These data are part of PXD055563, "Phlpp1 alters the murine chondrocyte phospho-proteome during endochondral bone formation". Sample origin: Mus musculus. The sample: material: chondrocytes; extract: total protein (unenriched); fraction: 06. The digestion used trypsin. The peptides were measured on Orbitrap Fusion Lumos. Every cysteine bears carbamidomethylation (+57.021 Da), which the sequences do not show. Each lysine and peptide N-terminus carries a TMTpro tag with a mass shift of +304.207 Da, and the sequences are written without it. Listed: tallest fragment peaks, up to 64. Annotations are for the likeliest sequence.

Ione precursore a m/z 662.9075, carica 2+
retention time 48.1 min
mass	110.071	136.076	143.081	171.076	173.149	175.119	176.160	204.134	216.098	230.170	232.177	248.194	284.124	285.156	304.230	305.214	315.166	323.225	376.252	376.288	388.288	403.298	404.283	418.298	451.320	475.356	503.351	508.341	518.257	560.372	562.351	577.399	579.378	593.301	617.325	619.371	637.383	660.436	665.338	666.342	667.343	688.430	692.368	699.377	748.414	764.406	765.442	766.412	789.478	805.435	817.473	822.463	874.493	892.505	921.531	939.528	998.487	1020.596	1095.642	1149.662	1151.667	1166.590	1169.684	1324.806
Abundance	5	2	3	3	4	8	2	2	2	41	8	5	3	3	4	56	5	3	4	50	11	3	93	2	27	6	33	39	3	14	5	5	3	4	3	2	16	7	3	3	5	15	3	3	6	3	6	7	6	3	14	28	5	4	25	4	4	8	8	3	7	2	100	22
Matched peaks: y1 at 451.320; y2 at 508.341; y3 at 637.383; y4 at 765.442; y5 at 822.463; y6 at 921.531; b1 at 404.283; b2 at 503.351; b3 at 560.372; b4 at 688.430; b5 at 817.473; b6 at 874.493; y3-H2O at 619.371; y4-NH3 at 748.414; y5-NH3 at 805.435; a1 at 376.288; a2 at 475.356; a4 at 660.436; a5 at 789.478; prec at 1324.806; VGQ internal at 285.156; tag ion at 305.214
Top candidate: VVGQEGK
How sure: 0.99
Lower-ranked matches: none close
PTMs: only the fixed ones
Elemental formula: C46[13C]14H103N11[15N]4O17
Calculated monoisotopic mass: 1323.8007 Da
Precursor mass error: -0.2 ppm
Explained intensity: 61%
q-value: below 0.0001
Neutral mass: 1323.800 Da